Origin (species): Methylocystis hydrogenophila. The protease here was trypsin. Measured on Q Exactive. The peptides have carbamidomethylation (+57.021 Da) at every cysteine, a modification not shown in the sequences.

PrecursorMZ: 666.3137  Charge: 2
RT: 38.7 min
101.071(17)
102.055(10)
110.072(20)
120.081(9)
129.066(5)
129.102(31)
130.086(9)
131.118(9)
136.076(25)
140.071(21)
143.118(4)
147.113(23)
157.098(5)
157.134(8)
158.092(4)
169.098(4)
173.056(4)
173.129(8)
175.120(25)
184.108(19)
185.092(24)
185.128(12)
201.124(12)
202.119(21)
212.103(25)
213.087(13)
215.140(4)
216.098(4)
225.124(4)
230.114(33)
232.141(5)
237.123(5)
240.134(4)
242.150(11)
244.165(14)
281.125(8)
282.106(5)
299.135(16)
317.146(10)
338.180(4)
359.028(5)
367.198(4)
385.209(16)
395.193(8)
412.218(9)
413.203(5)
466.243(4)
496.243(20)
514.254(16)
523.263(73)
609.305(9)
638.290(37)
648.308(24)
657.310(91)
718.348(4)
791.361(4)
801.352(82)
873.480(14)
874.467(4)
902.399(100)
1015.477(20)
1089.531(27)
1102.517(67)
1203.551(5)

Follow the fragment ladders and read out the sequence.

A precursor at m/z 666.3137 with charge 2+ means a neutral mass of 1330.613 Da.

y series, C-terminal end first, starting from the mass of water plus a proton (19.018):
y1 175.120: +156.102 = R
y2 338.180: +163.060 = Y
y ion 466.243: +128.063 = possibly Q, or A + G (order not shown)
y ion 523.263: +57.020 = G
y ion 638.290: +115.027 = D
y ion 801.352: +163.062 = Y
y ion 902.399: +101.047 = T
y ion 1015.477: +113.078 = L/I
y ion 1102.517: +87.040 = S
From the final y ion to the full peptide (MH+): 229.10 = possibly Q + T (order not shown)

b ladder (N-terminus first), start = proton (1.007):
b2 230.114: +229.107 = possibly Q + T (order not shown)
b3 317.146: +87.032 = S

Together the steps give (229.107 Da)SLTYDG(128.063 Da)YR, with each open stretch written as its mass. L is written for L/I.

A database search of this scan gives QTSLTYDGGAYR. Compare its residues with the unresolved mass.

The gap of 229.107 is QT, calculated 229.106.
The gap of 128.063 is GA, calculated 128.059.
Its calculated mass is 1330.615 Da, and the precursor gives 1330.613.

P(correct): 99%
Fragment matches: 101.07 -> a1 | 129.07 -> GA internal | 136.08 -> immonium Y | 158.09 -> y1-NH3 | 173.06 -> DG internal | 173.13 -> SL-CO internal | 175.12 -> y1 | 201.12 -> SL internal | 202.12 -> a2 | 212.10 -> b2-H2O | 213.09 -> b2-NH3 | 215.14 -> LT internal | 230.11 -> b2 | 299.14 -> b3-H2O | 317.15 -> b3 | 338.18 -> y2 | 412.22 -> b4-H2O | 413.20 -> b4-NH3 | 466.24 -> y4 | 514.25 -> b5-NH3 | 523.26 -> y5 | 638.29 -> y6 | 657.31 -> parent-H2O²⁺ | 791.36 -> b7-H2O | 801.35 -> y7 | 902.40 -> y8 | 1015.48 -> y9 | 1102.52 -> y10